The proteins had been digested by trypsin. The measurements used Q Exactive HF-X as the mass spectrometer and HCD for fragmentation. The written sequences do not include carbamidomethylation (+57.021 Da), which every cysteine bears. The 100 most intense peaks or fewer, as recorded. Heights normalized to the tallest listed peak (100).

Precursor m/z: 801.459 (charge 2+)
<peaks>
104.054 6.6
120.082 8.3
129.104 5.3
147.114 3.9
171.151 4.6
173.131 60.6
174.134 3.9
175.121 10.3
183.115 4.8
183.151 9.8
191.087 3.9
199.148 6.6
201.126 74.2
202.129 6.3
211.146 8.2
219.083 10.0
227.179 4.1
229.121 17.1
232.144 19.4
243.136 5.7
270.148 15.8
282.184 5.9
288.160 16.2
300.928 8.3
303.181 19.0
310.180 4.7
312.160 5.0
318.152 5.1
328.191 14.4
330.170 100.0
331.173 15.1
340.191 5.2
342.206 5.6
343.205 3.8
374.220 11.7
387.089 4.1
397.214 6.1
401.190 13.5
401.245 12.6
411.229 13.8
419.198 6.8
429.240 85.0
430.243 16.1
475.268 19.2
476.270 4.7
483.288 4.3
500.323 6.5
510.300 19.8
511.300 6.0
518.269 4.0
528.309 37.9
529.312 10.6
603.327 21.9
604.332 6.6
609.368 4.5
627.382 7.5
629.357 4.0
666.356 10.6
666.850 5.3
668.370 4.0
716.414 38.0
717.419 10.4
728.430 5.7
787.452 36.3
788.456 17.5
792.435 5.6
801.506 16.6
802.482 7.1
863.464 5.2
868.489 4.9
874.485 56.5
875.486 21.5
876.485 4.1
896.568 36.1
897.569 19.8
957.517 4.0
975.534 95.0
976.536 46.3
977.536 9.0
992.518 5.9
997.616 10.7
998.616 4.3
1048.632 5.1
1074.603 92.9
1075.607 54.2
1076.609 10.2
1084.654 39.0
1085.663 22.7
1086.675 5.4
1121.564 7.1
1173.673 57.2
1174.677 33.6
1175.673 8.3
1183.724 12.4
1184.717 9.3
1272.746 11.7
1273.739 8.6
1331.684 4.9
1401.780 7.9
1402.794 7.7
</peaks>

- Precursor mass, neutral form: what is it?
  (m/z − 1.00728) × 2 = 1600.903 Da.

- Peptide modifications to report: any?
  None to report.

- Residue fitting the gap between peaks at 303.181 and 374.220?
  gap=71.039; residue=alanine (A); residue mass=71.037

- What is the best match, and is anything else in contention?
  SIEVVVTSALQTAAGR [99%]

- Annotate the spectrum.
  int. VV-CO 171.151 | a2 173.131 | a2 isotope 174.134 | y1 175.121 | b2-H2O 183.115 | int. VV 199.148 | b2 201.126 | b2 isotope 202.129 | int. EV 229.121 | y2 232.144 | int. IE 243.136 | int. VTS-H2O 270.148 | int. VTS 288.160 | y3 303.181 | int. EVV-H2O 310.180 | b3-H2O 312.160 | int. EVV 328.191 | b3 330.170 | b3 isotope 331.173 | int. IEV 342.206 | int. LQT 343.205 | y4 374.220 | a4 401.245 | b4-H2O 411.229 | b4 429.240 | b4 isotope 430.243 | y5 475.268 | y5 isotope 476.270 | b5-H2O 510.300 | b5-H2O isotope 511.300 | b5 528.309 | b5 isotope 529.312 | y6 603.327 | y6 isotope 604.332 | b6-H2O 609.368 | b6 627.382 | y7 716.414 | y7 isotope 717.419 | b7 728.430 | y8 787.452 | y8 isotope 788.456 | b9-H2O 868.489 | y9 874.485 | y9 isotope 875.486 | y9 2nd isotope 876.485 | y10-H2O 957.517 | y10 975.534 | y10 isotope 976.536 | y10 2nd isotope 977.536 | y11 1074.603 | y11 isotope 1075.607 | y11 2nd isotope 1076.609 | y12 1173.673 | y12 isotope 1174.677 | y12 2nd isotope 1175.673 | y13 1272.746 | y13 isotope 1273.739 | y14 1401.780 | y14 isotope 1402.794